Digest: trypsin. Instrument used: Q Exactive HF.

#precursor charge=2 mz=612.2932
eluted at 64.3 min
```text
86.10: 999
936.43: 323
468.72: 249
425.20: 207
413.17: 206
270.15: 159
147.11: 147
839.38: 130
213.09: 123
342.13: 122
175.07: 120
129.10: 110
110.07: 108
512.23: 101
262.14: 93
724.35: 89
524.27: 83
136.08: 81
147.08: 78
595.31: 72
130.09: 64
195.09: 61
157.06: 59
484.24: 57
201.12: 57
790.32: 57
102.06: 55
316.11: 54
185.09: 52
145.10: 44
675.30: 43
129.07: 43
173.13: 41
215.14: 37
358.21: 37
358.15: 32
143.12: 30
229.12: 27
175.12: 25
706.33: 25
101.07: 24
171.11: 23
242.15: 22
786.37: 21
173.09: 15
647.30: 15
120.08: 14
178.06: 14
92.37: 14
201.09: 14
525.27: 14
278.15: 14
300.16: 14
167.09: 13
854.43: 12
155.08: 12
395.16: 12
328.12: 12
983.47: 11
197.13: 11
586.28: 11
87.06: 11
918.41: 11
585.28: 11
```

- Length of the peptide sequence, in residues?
  It has 11 residues.

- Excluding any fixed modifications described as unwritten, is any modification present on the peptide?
  Modifications to report: none.

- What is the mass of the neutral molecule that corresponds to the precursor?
  1222.572 Da; that is (m/z − 1.00728) times 2.

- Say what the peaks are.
  147.11: y1; 262.14: y2; 425.20: y3; 524.27: y4; 595.31: y5; 724.35: y6; 839.38: y7; 936.43: y8; 468.72: y8++; 175.07: b2; 129.10: y1-H2O; 130.09: y1-NH3; 157.06: b2-H2O; 270.15: b3-H2O; 147.08: a2; 143.12: internal AV-CO; 171.11: internal AV; 173.09: internal EA-CO; 173.13: internal SL-CO; 185.09: internal PD-CO; 201.09: internal EA; 201.12: internal SL; 213.09: internal PD; 300.16: internal EAV; 316.11: internal DEA; 342.13: internal PDE; 413.17: internal PDEA; 512.23: internal PDEAV; 675.30: internal PDEAVY; 86.10: immonium L/I; 102.06: immonium E; 136.08: immonium Y

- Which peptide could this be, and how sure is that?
  SSLPDEAVYDK
Match probability: 99%

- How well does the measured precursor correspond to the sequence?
  Taking 612.2932 as the calculated m/z, the error equals +0.1 ppm.

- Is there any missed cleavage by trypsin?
  No missed sites.

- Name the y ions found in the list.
  y1, y2, y3, y4, y5, y6, y7 and y8.

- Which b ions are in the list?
  b2.